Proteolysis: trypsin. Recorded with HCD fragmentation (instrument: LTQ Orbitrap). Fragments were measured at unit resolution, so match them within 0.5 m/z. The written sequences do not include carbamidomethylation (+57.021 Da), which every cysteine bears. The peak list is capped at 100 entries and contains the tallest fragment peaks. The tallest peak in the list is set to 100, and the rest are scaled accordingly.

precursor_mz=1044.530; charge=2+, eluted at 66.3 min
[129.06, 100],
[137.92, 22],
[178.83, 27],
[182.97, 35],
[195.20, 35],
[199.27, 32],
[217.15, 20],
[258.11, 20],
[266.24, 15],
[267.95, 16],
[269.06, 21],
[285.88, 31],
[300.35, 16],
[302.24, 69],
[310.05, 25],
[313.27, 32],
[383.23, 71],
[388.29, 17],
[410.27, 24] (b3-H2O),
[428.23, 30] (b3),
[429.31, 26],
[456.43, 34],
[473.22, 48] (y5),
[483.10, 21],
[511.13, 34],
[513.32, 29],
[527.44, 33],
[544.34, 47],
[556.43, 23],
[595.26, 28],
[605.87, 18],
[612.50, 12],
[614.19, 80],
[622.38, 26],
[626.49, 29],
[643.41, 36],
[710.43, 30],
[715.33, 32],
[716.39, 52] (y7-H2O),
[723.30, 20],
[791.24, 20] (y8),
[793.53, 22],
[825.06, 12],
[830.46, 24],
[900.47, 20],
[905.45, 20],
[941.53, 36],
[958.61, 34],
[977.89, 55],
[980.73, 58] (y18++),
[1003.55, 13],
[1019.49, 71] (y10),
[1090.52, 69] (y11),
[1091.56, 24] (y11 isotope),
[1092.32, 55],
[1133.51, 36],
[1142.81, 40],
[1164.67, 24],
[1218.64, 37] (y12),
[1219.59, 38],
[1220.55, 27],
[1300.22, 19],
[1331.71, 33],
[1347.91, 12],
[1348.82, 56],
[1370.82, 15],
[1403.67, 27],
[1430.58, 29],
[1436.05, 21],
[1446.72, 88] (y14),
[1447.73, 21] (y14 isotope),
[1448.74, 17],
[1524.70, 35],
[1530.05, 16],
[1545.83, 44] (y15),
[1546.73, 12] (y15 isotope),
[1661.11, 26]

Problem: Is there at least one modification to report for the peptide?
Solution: Negative.

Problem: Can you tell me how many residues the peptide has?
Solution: It has 19 residues.

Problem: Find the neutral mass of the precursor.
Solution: 2087.045 Da, from (m/z − 1.00728) × 2.

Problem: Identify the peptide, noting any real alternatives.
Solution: KIWDVVEKADIGCTPGSGR [0.99]

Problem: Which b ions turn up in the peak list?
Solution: b3.

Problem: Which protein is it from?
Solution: Complement C3 (C3, Q2UVX4, Bos taurus), residues 613 to 631.